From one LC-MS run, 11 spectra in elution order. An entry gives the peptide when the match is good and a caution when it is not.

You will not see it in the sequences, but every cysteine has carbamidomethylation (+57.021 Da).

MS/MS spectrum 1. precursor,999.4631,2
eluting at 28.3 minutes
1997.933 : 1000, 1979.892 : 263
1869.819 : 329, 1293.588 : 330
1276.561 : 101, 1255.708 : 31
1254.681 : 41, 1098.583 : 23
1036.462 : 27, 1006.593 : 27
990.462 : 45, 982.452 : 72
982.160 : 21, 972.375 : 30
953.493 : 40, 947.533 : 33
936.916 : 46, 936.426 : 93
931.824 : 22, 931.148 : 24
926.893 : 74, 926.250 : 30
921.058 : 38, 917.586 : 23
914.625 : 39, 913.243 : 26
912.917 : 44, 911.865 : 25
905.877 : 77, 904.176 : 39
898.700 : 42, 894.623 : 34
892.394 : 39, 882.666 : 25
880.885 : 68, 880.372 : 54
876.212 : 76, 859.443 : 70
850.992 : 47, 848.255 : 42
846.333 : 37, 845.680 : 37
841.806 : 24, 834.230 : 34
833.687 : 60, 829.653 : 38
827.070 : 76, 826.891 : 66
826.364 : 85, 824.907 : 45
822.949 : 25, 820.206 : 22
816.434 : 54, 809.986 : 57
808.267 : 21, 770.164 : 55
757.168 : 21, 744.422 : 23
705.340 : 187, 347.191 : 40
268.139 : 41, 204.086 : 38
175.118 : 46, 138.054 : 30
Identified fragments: [(1293.588, "b11"), (705.340, "y7"), (1276.561, "b11-NH3"), (826.364, "b15++"), (990.462, "p-H2O++"), (268.139, "b2"), (347.191, "y3")]
Likeliest peptide: [-17.0265]-QRPREEQAEADGTAEAEK, low
Neutral mass: 1996.912 Da

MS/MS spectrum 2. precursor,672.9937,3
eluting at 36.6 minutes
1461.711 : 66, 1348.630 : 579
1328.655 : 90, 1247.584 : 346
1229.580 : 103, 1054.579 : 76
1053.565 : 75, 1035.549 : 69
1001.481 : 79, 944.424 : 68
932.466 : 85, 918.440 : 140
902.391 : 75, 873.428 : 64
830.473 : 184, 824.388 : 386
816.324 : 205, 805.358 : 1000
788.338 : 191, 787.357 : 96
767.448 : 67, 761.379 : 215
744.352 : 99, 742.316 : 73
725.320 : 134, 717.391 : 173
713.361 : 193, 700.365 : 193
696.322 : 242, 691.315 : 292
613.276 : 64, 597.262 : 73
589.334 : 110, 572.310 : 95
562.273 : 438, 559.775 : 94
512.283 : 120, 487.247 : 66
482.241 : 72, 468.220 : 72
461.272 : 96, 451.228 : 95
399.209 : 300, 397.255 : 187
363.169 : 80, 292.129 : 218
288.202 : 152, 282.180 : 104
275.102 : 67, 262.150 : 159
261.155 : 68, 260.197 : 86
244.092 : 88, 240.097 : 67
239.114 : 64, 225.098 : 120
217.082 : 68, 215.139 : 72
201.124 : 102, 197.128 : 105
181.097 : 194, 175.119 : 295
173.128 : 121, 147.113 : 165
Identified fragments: [(700.365, "y6-NH3"), (830.473, "y7"), (717.391, "y6"), (147.113, "y1"), (589.334, "y5"), (461.272, "y4"), (572.310, "y5-NH3"), (260.197, "y2"), (742.316, "b6"), (482.241, "b4"), (613.276, "b5")]
Likeliest peptide: DKTHMETSEQLQQNSLK, high
Calculated monoisotopic mass: 2015.9582 Da
Share of listed intensity explained: 13%
Neutral mass: 2015.959 Da

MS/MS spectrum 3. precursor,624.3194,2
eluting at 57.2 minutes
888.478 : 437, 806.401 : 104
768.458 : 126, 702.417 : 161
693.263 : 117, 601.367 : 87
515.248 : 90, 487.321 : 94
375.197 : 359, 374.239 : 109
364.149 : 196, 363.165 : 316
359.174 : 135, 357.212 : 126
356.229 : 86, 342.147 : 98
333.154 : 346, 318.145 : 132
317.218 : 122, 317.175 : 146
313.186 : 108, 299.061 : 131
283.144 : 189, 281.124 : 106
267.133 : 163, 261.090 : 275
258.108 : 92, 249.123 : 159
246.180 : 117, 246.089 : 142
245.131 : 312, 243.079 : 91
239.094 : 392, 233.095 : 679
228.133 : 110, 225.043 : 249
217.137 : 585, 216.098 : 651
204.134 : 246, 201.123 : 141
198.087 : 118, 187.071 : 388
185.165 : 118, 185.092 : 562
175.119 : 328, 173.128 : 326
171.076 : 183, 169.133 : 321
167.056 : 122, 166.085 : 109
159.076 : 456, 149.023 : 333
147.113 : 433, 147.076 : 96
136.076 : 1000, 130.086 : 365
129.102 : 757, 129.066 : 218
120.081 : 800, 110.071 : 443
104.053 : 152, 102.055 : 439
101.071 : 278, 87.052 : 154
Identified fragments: [(129.102, "y1-H2O"), (233.095, "a2"), (102.055, "a1"), (888.478, "y8"), (147.113, "y1"), (130.086, "y1-NH3"), (101.071, "imm. Q"), (261.090, "b2"), (702.417, "y6"), (104.053, "imm. M"), (357.212, "y3-NH3"), (246.180, "y2"), (374.239, "y3"), (342.147, "b3-H2O"), (487.321, "y4"), (243.079, "b2-H2O"), (601.367, "y5"), (356.229, "y3-H2O")]
Likeliest peptide: EMVGETNLQVK, very high
Calculated monoisotopic mass: 1246.6227 Da
Share of listed intensity explained: 28%
Neutral mass: 1246.624 Da

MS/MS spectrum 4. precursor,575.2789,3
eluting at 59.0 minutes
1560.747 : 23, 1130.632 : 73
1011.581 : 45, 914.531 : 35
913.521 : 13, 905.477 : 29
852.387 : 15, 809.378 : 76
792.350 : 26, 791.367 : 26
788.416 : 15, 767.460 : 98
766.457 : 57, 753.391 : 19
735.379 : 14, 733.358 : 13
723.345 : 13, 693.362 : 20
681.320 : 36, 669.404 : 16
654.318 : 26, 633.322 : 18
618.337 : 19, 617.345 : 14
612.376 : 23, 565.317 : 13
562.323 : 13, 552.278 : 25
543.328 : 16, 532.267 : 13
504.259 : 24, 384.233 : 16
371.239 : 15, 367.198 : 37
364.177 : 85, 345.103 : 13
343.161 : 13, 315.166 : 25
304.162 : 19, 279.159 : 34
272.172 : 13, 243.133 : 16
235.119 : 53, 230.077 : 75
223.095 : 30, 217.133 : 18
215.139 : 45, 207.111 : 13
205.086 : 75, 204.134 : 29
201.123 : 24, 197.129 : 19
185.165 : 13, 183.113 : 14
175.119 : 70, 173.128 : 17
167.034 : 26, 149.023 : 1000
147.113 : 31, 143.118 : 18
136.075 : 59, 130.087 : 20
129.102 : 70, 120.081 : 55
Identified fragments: [(129.102, "y1-H2O"), (136.075, "imm. Y"), (367.198, "y3"), (147.113, "y1"), (204.134, "y2"), (504.259, "y4"), (1560.747, "y13-CH4SO"), (130.087, "y1-NH3"), (197.129, "b2"), (617.345, "y5")]
Likeliest peptide: VPMM[+15.9949]M[+15.9949]KEEVLHYGK, very low / VPM[+15.9949]MM[+15.9949]KEEVLHYGK, very low / VPM[+15.9949]M[+15.9949]MKEEVLHYGK, very low
Neutral mass: 1722.815 Da

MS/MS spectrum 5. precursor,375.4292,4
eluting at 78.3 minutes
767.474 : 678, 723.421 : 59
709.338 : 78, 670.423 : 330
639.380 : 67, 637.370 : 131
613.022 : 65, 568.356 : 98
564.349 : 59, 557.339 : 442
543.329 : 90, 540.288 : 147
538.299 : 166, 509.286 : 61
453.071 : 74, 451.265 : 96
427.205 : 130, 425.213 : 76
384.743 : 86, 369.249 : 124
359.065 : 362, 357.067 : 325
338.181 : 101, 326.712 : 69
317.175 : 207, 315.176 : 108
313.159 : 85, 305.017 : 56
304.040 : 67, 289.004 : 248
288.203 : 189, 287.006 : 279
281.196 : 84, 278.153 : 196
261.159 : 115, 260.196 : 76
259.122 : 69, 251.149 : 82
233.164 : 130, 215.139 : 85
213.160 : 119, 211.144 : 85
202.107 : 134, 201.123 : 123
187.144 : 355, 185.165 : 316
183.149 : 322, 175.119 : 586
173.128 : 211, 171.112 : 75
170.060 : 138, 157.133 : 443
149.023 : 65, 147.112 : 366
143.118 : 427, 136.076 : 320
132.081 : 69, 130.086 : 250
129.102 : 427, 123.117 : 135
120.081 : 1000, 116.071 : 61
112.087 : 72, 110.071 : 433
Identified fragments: [(120.081, "imm. F"), (175.119, "y1"), (110.071, "imm. H"), (540.288, "y4"), (427.205, "y3"), (709.338, "y5-NH3"), (112.087, "imm. R-NH3")]
Likeliest peptide: MHEEFVWLHDR, high
Calculated monoisotopic mass: 1497.6823 Da
Share of listed intensity explained: 20%
Neutral mass: 1497.688 Da

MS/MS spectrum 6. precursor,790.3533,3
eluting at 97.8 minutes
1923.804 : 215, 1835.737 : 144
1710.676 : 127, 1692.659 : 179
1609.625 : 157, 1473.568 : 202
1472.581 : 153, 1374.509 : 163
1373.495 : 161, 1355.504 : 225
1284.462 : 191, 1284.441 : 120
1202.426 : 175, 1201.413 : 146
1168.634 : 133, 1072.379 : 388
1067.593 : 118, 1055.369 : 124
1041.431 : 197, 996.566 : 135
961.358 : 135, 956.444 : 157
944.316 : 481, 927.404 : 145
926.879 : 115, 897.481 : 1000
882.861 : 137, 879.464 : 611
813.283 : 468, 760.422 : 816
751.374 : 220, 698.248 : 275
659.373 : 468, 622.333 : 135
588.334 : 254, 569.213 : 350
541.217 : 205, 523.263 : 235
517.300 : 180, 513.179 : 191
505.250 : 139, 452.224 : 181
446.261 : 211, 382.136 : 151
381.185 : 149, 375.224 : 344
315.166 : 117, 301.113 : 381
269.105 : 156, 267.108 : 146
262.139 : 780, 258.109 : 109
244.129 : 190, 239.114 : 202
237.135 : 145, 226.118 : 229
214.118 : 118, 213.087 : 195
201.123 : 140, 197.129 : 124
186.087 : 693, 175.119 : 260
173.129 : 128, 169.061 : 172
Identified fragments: [(897.481, "y9"), (760.422, "y8"), (262.139, "y2"), (186.087, "b2"), (879.464, "y9-H2O"), (944.316, "b8"), (659.373, "y7"), (813.283, "b7"), (1072.379, "b9"), (301.113, "b3"), (569.213, "b5"), (375.224, "y3"), (698.248, "b6"), (588.334, "y6"), (1355.504, "b12-H2O"), (1923.804, "b18"), (446.261, "y4"), (541.217, "a5"), (239.114, "HT internal"), (1284.462, "b11-H2O"), (513.179, "DMHE internal"), (244.129, "y2-H2O"), (517.300, "y5"), (1692.659, "b15-H2O"), (1202.426, "b10 13C"), (169.061, "b2-NH3"), (1374.509, "b12 13C"), (1373.495, "b12"), (1609.625, "b14"), (269.105, "MH internal"), (1472.581, "b13"), (382.136, "HED internal"), (381.185, "HTAA internal"), (1201.413, "b10"), (267.108, "HE internal"), (237.135, "VH internal"), (1835.737, "b17-NH3"), (882.861, "b16-NH3++"), (996.566, "y10"), (1168.634, "y12"), (1710.676, "b15"), (1055.369, "b9-NH3"), (214.118, "AAA internal"), (1067.593, "y11"), (315.166, "TAAA internal"), (926.879, "b17++"), (258.109, "QE internal")]
Likeliest peptide: NADMHEDMQETAVHTAAAALDK, very high
Calculated monoisotopic mass: 2368.0424 Da
Share of listed intensity explained: 81%
Neutral mass: 2368.038 Da

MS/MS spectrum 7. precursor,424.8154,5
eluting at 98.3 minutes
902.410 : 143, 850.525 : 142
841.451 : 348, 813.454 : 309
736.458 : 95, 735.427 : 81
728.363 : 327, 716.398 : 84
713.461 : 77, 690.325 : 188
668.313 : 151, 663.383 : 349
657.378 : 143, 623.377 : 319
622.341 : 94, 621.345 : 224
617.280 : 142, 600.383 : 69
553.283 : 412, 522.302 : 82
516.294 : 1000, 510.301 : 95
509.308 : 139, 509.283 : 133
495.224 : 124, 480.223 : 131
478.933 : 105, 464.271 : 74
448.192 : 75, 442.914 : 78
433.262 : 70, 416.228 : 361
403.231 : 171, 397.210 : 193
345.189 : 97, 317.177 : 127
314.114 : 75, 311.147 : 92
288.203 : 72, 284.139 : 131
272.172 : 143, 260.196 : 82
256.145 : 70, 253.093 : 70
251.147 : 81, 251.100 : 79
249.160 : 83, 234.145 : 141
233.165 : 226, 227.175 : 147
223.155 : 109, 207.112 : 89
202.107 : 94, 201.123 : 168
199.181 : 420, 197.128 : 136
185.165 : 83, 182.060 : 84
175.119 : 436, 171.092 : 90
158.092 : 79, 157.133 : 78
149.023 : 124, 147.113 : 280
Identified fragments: [(175.119, "y1"), (553.283, "y5-CH4SO"), (841.451, "b7"), (813.454, "a7"), (668.313, "y6-CH4SO"), (902.410, "y8-CH4SO"), (617.280, "y5"), (480.223, "y4"), (345.189, "y3-CH4SO"), (510.301, "b4"), (158.092, "y1-NH3"), (448.192, "y7++")]
Likeliest peptide: LPWIHHGILSAYDHASM[+15.9949]R, high
Calculated monoisotopic mass: 2119.0422 Da
Share of listed intensity explained: 23%
Neutral mass: 2119.041 Da

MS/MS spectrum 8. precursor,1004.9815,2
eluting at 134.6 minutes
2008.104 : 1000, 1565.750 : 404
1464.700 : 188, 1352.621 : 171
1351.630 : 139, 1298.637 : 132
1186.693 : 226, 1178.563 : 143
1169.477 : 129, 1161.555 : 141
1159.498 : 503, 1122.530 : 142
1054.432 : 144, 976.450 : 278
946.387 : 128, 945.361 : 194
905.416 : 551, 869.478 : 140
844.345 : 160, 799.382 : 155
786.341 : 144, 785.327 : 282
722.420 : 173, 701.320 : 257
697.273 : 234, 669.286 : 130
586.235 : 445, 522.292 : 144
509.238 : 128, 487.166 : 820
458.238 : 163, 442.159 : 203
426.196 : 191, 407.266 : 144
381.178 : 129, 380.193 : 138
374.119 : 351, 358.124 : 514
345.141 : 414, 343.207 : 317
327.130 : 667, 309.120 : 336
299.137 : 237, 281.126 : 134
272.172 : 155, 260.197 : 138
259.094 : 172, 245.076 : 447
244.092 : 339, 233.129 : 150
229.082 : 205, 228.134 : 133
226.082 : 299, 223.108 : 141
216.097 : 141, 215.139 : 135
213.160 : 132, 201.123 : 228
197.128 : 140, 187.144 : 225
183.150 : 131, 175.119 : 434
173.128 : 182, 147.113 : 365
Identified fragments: [(327.130, "b3-H2O"), (345.141, "b3"), (1565.750, "y13"), (147.113, "y1"), (244.092, "b2"), (226.082, "b2-H2O"), (426.196, "b4-H2O"), (1464.700, "y12"), (407.266, "y3"), (522.292, "y4"), (216.097, "a2"), (869.478, "y7"), (1351.630, "y11"), (260.197, "y2")]
Likeliest peptide: ENTVTIDDDHFTVDFIK, very high
Calculated monoisotopic mass: 2007.9426 Da
Share of listed intensity explained: 23%
Neutral mass: 2007.948 Da

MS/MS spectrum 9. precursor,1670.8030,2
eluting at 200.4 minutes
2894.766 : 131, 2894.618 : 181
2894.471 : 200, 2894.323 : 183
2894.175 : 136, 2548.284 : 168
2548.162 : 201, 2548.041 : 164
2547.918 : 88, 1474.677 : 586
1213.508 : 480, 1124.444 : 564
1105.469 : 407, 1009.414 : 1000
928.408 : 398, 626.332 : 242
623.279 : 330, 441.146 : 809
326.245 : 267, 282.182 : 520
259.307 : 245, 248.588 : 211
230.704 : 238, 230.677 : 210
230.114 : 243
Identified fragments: [(1009.414, "y9"), (1124.444, "y10"), (282.182, "PAL internal"), (623.279, "y5"), (326.245, "b3")]
Likeliest peptide: LLVQTDPALYSFINQGELTIDGVDDSEEMK, low
Neutral mass: 3339.591 Da

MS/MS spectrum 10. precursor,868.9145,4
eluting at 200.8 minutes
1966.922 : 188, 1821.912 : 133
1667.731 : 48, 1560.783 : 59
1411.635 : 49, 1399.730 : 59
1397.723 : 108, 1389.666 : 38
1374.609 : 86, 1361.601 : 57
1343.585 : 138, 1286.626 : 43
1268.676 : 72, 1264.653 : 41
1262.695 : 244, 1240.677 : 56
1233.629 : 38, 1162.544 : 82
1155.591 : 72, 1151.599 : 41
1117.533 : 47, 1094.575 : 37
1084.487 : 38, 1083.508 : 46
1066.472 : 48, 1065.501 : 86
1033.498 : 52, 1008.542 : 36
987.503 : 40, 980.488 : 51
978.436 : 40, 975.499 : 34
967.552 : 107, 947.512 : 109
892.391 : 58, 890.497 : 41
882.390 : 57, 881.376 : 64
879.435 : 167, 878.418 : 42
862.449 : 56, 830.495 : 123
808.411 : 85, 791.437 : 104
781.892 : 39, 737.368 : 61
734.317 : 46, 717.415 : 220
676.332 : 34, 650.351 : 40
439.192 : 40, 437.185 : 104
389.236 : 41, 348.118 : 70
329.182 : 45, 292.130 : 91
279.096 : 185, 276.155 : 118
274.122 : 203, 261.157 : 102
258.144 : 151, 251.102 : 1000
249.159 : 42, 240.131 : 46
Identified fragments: [(251.102, "a2"), (717.415, "y7"), (274.122, "CL internal"), (279.096, "b2"), (258.144, "y2-H2O"), (1343.585, "b12-H2O"), (830.495, "y8"), (276.155, "y2"), (1397.723, "y13"), (967.552, "y9"), (261.157, "FL internal"), (292.130, "YQ internal"), (1065.501, "y28+++"), (1268.676, "y12"), (348.118, "b3-H2O"), (1560.783, "y14"), (329.182, "NLT internal"), (389.236, "y3"), (439.192, "SVDH internal")]
Likeliest peptide: DYSADCLAHNLTYQFLYESVDHIGASIIEK, high
Calculated monoisotopic mass: 3471.6293 Da
Share of listed intensity explained: 50%
Neutral mass: 3471.629 Da

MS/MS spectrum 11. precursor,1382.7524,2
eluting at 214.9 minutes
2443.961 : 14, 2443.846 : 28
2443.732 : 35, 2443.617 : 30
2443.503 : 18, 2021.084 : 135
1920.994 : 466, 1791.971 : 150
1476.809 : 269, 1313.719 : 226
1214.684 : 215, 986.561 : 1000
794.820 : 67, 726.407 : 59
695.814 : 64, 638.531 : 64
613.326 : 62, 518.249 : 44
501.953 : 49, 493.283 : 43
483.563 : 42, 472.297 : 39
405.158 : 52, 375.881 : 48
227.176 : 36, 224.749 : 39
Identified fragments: [(986.561, "y10"), (1476.809, "y14"), (1313.719, "y13"), (1214.684, "y12"), (2021.084, "y19"), (613.326, "b6-H2O"), (726.407, "b7-H2O"), (405.158, "b4"), (518.249, "b5"), (472.297, "y4"), (227.176, "LL internal")]
Likeliest peptide: TTSDLLLVMSNLYVLDGGSLSLSPLR, high
Calculated monoisotopic mass: 2763.4728 Da
Share of listed intensity explained: 65%
Neutral mass: 2763.490 Da

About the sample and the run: Sample species: Schistosoma mansoni. Experimental condition: material: male posterior third (back end); time: adult, 45 days after mouse infection; sex: male. The protein sample was treated with trypsin for digestion.